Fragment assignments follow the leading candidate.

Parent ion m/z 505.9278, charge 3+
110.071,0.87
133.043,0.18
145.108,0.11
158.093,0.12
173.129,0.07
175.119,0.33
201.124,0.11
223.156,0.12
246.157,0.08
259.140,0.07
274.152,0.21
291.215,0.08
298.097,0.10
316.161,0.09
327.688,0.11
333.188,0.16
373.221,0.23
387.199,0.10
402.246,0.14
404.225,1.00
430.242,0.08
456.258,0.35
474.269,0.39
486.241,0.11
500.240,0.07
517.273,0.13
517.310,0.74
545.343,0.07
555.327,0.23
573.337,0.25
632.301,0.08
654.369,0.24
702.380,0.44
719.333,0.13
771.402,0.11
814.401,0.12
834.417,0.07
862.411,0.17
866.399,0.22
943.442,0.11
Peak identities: 175.119 y1 +R; 333.188 y3 +GT; 404.225 y4 +A; 517.310 y5 +I; 654.369 y6 +H; 327.688 y6 2+; 814.401 y7 +C(cam); 943.442 y8 +E; 274.152 b1 +(itraq4)-E; 373.221 b2 +V; 474.269 b3 +T; 573.337 b4 +V; 702.380 b5 +E; 862.411 b6 +C(cam); 500.240 b7 2+ +H; 158.093 y1-NH3; 259.140 y2-NH3; 316.161 y3-NH3; 387.199 y4-NH3; 456.258 b3-H2O; 555.327 b4-H2O; 246.157 a1; 545.343 a4; 834.417 a6; 173.129 int. VT-CO; 201.124 int. VT; 298.097 int. C(cam)H; 110.071 immonium H; 133.043 immonium C(cam); 145.108 intact tag
Possible identities: {"(itraq4)-EVTVEC(cam)HIAGTR": "99%"}
Mods: an iTRAQ 4-plex tag on the N-terminus and carbamidomethylation on C6
Calculated mass: 1514.7633 Da
Error: -1.1 ppm
Backbone bonds with an ion: 10 of 11
Organism: Mus musculus
Precursor neutral mass: 1514.762 Da
Order taken from the database: G10-T11

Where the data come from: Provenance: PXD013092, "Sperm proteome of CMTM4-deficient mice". Sample source (organism): Mus musculus. Recorded for this sample: material: sperm; itraq mix: Cmtm4 knockout and wild type. Proteins were proteolysed with trypsin. Tandem mass spectra were obtained on Q Exactive.